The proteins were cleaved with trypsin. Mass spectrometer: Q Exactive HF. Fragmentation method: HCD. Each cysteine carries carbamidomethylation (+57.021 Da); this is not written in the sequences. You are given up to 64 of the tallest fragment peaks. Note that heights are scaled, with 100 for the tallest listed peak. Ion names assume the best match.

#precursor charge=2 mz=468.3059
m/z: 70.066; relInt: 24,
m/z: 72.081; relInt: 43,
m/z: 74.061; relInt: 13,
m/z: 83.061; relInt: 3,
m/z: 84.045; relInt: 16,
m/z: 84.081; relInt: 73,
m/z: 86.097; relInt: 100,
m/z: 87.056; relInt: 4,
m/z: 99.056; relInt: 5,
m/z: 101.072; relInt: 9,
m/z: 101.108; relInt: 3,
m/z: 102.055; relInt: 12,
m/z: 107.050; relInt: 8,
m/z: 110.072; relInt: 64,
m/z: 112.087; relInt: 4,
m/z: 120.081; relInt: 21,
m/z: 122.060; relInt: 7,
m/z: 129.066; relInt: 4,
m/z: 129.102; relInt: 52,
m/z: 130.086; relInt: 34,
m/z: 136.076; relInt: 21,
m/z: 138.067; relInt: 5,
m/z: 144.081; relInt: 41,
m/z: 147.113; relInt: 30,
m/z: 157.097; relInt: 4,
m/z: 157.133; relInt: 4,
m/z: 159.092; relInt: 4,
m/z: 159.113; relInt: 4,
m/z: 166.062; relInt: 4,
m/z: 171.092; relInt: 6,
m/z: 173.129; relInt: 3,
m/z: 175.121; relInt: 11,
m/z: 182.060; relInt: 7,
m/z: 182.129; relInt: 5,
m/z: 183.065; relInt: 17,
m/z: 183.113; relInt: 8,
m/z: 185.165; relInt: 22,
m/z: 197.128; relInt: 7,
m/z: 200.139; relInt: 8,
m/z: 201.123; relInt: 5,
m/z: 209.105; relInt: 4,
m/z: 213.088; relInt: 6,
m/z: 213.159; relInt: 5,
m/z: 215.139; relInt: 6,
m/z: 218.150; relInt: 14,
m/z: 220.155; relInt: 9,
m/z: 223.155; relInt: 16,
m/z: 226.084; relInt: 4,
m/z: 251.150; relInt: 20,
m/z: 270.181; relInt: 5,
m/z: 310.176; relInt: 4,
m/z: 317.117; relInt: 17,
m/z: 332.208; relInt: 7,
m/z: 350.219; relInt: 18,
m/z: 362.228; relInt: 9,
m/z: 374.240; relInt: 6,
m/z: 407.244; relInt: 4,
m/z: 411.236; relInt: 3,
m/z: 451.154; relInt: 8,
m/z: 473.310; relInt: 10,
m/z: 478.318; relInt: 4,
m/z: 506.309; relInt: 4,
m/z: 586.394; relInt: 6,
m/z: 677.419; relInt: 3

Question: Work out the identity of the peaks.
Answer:
m/z 147.11: y1 +K
m/z 218.15: y2 +A
m/z 374.24: y4 +GV
m/z 473.31: y5 +V
m/z 586.39: y6 +I
m/z 362.23: y7²⁺ +H
m/z 213.16: b2 +VL
m/z 350.22: b3 +H
m/z 129.10: y1-H2O
m/z 130.09: y1-NH3
m/z 200.14: y2-H2O
m/z 201.12: y2-NH3
m/z 332.21: b3-H2O
m/z 185.17: a2
m/z 157.10: VG internal
m/z 223.16: LH-CO internal
m/z 251.15: LH internal
m/z 270.18: IVG internal
m/z 407.24: HIVG internal
m/z 72.08: immonium V
m/z 84.08: immonium K-NH3
m/z 86.10: immonium L/I
m/z 101.11: immonium K
m/z 110.07: immonium H

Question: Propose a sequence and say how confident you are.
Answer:
#1 VLHIVGVAK [99%]

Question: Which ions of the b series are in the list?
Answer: b2 and b3.

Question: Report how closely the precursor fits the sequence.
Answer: The error is +0.9 ppm relative to the theoretical m/z of 468.3055.